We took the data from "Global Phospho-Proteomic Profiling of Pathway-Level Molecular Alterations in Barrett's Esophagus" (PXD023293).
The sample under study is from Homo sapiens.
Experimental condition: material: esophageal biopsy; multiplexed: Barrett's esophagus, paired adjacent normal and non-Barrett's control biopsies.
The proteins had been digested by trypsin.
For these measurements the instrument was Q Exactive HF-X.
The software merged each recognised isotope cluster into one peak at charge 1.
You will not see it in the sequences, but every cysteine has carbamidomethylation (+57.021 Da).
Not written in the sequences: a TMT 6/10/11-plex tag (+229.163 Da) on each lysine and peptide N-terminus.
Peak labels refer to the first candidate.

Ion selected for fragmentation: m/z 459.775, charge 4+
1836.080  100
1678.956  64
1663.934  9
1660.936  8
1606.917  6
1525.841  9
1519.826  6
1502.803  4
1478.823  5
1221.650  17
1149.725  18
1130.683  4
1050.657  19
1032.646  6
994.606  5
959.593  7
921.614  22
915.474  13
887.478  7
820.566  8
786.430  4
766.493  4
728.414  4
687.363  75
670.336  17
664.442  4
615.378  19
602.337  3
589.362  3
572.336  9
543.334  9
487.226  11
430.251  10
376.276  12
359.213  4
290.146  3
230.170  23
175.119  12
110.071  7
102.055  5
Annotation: 376.276 -> y1 +K, 820.566 -> y3 +SK, 921.614 -> y4 +T, 1050.657 -> y5 +E, 1149.725 -> y6 +V, 572.336 -> b3 +RGE, 687.363 -> b4 +D, 786.430 -> b5 +V, 915.474 -> b6 +E, 1032.646 -> y5-H2O, 670.336 -> b4-NH3, 887.478 -> a6, 1836.080 -> prec, 102.055 -> Imm-E, 230.170 -> tag ion
Suggested sequence: RGEDVETSKK
Confidence: 99%
PTMs: only the fixed ones
Elemental formula: C70[13C]12H141N18[15N]3O25
Calculated mass: 1835.0721 Da
Intensity explained: 59%
Bond coverage: 6 of 9
Protein match: Endothelial differentiation-related factor 1 (EDF1, O60869)
Location: 34-43
Observed mass: 1835.071 Da
Stretches of unproven order: R1-E3, S8-K9